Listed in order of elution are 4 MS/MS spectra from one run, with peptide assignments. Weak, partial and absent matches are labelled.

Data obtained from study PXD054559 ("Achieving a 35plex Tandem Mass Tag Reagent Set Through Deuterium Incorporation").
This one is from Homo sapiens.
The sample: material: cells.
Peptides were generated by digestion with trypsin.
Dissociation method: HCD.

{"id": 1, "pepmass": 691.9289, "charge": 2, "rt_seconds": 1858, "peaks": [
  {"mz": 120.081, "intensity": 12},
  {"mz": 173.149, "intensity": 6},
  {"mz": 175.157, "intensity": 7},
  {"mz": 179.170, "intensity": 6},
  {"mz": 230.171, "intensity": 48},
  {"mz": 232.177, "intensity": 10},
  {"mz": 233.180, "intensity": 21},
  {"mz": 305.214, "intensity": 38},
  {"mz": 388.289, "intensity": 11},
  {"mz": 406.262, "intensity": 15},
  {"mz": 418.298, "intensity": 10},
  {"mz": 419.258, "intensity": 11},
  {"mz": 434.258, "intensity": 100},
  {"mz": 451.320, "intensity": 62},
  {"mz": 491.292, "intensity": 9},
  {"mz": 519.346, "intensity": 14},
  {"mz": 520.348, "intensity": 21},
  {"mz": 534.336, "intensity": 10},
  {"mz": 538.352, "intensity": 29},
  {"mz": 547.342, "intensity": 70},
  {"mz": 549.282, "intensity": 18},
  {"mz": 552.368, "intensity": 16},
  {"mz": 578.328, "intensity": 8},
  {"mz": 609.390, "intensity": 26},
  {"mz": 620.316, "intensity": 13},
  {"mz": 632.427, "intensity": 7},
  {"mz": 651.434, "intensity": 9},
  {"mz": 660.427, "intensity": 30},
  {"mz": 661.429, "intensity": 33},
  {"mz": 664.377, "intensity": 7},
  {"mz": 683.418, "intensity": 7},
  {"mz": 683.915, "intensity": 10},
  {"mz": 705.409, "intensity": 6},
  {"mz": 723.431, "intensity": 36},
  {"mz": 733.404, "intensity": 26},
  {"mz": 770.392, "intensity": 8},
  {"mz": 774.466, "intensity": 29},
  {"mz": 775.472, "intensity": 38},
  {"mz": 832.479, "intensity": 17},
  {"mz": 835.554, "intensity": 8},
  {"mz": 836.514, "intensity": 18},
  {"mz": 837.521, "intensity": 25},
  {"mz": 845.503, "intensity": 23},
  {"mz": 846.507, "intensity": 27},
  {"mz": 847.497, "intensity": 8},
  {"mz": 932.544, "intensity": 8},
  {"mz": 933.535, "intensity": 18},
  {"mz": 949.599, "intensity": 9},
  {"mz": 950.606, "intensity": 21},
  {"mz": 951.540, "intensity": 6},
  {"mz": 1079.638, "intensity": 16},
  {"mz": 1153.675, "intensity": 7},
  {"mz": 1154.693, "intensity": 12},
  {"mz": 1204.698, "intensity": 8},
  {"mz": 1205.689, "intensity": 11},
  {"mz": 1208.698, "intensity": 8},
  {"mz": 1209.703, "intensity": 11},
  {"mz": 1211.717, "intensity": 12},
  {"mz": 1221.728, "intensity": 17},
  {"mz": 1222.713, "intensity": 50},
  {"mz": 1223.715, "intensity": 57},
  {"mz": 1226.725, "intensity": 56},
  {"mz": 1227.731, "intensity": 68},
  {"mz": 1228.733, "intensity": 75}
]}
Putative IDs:
#1 (tmtpro)-EIINASK(tmtpro): 99%
Chemical formula: C49[13C]14H109N11[15N]4O18; Calculated monoisotopic mass: 1381.8426 Da; Measured neutral mass: 1381.843 Da; Stretches of unproven order: none
Annotation:
m/z 451.32: y1
m/z 538.35: y2
m/z 609.39: y3
m/z 723.43: y4
m/z 836.51: y5
m/z 949.60: y6
m/z 434.26: b1
m/z 547.34: b2
m/z 660.43: b3
m/z 774.47: b4
m/z 845.50: b5
m/z 932.54: b6
m/z 520.35: y2-18
m/z 406.26: a1
m/z 519.35: a2
m/z 632.43: a3
m/z 683.42: prec-17(2+)
m/z 305.21: tag ion
m/z 683.92: prec-17(2+)+i

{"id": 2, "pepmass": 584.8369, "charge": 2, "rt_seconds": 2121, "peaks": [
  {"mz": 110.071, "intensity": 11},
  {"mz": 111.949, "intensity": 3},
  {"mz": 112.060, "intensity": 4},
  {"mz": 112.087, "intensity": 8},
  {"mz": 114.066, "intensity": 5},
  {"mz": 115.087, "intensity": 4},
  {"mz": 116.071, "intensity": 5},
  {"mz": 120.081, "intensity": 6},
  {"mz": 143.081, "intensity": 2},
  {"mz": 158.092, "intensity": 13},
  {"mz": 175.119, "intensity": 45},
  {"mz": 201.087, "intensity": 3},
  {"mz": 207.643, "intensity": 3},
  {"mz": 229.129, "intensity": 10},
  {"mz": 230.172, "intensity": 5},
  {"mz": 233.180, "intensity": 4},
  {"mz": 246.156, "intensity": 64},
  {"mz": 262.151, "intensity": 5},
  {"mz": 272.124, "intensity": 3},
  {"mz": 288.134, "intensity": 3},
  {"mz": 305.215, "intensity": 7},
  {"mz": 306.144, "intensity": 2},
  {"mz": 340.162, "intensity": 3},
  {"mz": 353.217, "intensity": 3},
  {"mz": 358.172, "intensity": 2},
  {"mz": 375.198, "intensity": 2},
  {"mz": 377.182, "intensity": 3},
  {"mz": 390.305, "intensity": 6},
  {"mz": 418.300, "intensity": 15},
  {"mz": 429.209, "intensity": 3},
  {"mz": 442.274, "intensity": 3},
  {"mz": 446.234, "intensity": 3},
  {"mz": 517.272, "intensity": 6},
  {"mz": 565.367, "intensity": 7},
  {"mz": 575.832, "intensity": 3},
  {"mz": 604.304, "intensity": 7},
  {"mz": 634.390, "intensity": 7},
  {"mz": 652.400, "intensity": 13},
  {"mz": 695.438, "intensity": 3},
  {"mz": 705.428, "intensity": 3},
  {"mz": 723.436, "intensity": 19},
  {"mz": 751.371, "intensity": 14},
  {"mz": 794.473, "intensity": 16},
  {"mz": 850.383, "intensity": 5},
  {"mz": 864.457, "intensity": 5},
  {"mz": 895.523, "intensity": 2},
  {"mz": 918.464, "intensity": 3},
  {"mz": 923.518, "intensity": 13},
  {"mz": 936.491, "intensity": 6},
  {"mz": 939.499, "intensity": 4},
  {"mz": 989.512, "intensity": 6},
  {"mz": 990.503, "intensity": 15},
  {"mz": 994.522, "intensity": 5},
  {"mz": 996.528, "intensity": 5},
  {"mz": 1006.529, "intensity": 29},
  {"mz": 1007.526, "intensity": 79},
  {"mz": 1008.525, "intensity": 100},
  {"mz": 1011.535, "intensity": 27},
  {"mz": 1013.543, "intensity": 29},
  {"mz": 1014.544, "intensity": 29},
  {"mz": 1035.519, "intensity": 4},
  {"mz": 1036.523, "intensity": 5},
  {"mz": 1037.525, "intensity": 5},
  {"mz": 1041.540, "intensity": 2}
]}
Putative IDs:
#1 (tmtpro)-LFSAAEAR: 99%
Chemical formula: C46[13C]7H86N12[15N]2O15; Calculated monoisotopic mass: 1167.6573 Da; Measured neutral mass: 1167.659 Da; Stretches of unproven order: none
Annotation:
m/z 175.12: y1
m/z 246.16: y2
m/z 375.20: y3
m/z 446.23: y4
m/z 517.27: y5
m/z 604.30: y6
m/z 751.37: y7
m/z 418.30: b1
m/z 565.37: b2
m/z 652.40: b3
m/z 723.44: b4
m/z 794.47: b5
m/z 923.52: b6
m/z 158.09: y1-17
m/z 229.13: y2-17
m/z 358.17: y3-17
m/z 429.21: y4-17
m/z 634.39: b3-18
m/z 705.43: b4-18
m/z 390.31: a1
m/z 695.44: a4
m/z 895.52: a6
m/z 575.83: prec-18(2+)
m/z 272.12: int(AAE)
m/z 288.13: int(FSA-18)
m/z 306.14: int(FSA)
m/z 377.18: int(FSAA)
m/z 112.09: immonium R-17
m/z 120.08: immonium F
m/z 305.22: tag ion

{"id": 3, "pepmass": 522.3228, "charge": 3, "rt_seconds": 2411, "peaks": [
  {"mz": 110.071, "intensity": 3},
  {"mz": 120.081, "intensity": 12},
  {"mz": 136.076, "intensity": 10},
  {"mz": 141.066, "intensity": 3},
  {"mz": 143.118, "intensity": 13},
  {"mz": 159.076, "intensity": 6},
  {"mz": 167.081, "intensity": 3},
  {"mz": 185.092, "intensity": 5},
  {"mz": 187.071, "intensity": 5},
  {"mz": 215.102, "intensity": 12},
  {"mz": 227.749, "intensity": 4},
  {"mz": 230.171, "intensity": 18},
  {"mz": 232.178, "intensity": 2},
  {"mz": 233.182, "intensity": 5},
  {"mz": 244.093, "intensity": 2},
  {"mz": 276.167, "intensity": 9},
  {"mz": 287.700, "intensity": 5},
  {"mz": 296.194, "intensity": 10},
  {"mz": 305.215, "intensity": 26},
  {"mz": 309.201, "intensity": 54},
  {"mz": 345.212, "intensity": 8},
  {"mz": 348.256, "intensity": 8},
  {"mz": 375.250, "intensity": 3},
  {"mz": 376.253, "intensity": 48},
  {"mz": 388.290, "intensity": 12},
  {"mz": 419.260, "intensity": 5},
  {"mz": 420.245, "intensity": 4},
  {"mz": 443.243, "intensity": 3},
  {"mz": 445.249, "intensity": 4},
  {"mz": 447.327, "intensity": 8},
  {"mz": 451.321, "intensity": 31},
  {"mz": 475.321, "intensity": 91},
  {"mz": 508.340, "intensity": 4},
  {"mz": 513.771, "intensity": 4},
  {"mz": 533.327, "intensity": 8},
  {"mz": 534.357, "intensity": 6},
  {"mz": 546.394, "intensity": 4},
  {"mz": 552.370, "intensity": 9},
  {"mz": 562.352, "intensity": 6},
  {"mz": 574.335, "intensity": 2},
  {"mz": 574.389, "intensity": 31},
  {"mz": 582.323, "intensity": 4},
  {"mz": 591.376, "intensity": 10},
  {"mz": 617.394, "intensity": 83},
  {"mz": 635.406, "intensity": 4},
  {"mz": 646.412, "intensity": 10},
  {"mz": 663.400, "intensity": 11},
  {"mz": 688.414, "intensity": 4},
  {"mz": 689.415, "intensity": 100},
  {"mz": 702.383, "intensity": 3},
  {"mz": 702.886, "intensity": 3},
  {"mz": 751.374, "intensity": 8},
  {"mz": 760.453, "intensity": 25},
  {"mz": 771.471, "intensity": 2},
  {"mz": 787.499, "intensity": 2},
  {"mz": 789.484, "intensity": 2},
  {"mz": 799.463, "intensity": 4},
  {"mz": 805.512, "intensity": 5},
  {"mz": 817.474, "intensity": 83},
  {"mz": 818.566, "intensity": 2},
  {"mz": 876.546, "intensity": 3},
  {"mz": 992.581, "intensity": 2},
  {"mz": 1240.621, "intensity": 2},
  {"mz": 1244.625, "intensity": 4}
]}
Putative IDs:
#1 (tmtpro)-LREGGSIPK(tmtpro): 70%
Measured neutral mass: 1563.947 Da
Annotation:
m/z 451.32: y1
m/z 805.51: y5
m/z 574.34: y8(2+)
m/z 574.39: b2
m/z 287.70: b2(2+)
m/z 760.45: b4
m/z 817.47: b5
m/z 787.50: y5-18
m/z 799.46: b5-18
m/z 546.39: a2
m/z 789.48: a5

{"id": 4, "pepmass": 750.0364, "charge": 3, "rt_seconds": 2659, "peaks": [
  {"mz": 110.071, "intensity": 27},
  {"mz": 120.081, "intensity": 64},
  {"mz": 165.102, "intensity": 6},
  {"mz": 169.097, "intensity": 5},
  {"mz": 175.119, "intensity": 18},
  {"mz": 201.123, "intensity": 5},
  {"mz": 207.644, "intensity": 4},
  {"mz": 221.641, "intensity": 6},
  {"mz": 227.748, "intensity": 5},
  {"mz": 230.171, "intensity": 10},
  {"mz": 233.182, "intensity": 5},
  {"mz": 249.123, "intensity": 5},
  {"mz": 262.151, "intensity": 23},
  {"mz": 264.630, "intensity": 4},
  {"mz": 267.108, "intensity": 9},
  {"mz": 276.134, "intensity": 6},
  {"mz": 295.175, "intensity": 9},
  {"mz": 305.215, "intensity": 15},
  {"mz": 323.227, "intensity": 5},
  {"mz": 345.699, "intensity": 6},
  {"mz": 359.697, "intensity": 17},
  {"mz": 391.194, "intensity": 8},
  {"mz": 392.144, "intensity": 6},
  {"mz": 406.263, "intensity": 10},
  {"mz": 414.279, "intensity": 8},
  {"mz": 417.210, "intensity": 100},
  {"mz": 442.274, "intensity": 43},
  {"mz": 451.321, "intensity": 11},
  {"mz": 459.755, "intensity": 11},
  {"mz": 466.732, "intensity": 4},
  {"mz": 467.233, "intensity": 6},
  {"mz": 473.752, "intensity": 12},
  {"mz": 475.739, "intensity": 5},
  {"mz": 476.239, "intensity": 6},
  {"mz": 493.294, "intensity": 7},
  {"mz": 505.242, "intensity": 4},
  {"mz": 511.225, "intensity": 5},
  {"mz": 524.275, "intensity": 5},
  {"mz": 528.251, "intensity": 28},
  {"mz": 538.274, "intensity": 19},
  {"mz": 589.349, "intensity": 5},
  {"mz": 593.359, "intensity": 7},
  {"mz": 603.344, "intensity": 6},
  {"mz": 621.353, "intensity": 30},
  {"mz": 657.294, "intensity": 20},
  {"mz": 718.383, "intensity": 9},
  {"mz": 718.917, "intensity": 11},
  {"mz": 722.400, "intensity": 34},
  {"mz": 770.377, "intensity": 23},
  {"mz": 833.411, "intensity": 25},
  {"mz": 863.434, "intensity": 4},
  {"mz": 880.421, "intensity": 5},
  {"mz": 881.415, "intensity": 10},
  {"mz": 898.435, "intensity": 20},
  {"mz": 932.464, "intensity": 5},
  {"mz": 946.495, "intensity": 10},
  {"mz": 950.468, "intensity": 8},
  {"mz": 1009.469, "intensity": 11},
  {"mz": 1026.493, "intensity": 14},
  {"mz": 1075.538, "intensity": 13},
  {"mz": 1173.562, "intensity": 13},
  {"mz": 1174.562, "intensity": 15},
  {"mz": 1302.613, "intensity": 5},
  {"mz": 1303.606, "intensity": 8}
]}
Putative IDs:
#1 (tmtpro)-HFEDLEFQQLEHESR: 99%
Chemical formula: C93[13C]7H147N25[15N]2O32; Calculated monoisotopic mass: 2247.0881 Da; Measured neutral mass: 2247.087 Da; Stretches of unproven order: none
Annotation:
m/z 175.12: y1
m/z 262.15: y2
m/z 391.19: y3
m/z 528.25: y4
m/z 264.63: y4(2+)
m/z 657.29: y5
m/z 770.38: y6
m/z 898.44: y7
m/z 1026.49: y8
m/z 1173.56: y9
m/z 1302.61: y10
m/z 442.27: b1
m/z 221.64: b1(2+)
m/z 589.35: b2
m/z 295.18: b2(2+)
m/z 718.38: b3
m/z 359.70: b3(2+)
m/z 833.41: b4
m/z 417.21: b4(2+)
m/z 946.50: b5
m/z 473.75: b5(2+)
m/z 1075.54: b6
m/z 538.27: b6(2+)
m/z 511.23: y4-17
m/z 880.42: y7-18
m/z 881.42: y7-17
m/z 1009.47: y8-17
m/z 505.24: y8-17(2+)
m/z 414.28: a1
m/z 267.11: int(EH)
m/z 276.13: int(FQ)
m/z 392.14: int(FED)
m/z 110.07: immonium H
m/z 120.08: immonium F
m/z 305.22: tag ion
m/z 1174.56: y9+i
m/z 1303.61: y10+i